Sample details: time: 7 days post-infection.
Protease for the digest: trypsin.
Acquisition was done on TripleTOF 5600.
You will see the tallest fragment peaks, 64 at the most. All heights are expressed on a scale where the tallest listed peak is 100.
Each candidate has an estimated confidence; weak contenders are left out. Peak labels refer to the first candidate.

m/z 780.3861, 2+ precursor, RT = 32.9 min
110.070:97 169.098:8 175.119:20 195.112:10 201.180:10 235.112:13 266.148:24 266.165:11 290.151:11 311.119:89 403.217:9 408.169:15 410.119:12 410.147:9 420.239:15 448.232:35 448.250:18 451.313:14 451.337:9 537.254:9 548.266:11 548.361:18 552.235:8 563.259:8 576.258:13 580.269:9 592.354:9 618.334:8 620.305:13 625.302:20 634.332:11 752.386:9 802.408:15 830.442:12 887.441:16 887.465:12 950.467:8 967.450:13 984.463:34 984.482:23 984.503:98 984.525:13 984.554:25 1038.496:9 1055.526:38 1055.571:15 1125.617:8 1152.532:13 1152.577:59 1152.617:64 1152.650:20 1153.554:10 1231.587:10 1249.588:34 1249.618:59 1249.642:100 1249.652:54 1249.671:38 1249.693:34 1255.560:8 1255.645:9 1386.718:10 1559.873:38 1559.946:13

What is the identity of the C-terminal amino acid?
R, arginine.

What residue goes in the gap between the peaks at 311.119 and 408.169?
The gap equals 97.050 and corresponds to proline (P), which has a residue mass of 97.053.

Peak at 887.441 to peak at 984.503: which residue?
Subtraction gives 97.062, which matches the residue mass of proline (P) (97.053).

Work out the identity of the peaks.
110.070 immonium H
169.098 int(PA)
175.119 y1
195.112 int(PP)
266.148 int(PPA)
311.119 b2
408.169 b3
448.232 y3
548.266 a5
563.259 y4
576.258 b5
887.441 y8
967.450 y9-NH3
984.503 y9
1038.496 y10-NH3
1055.526 y10
1152.577 y11
1249.642 y12

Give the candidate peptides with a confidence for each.
(+42.01)-MHPPAPGPLGDC(+57.02)LR 0.99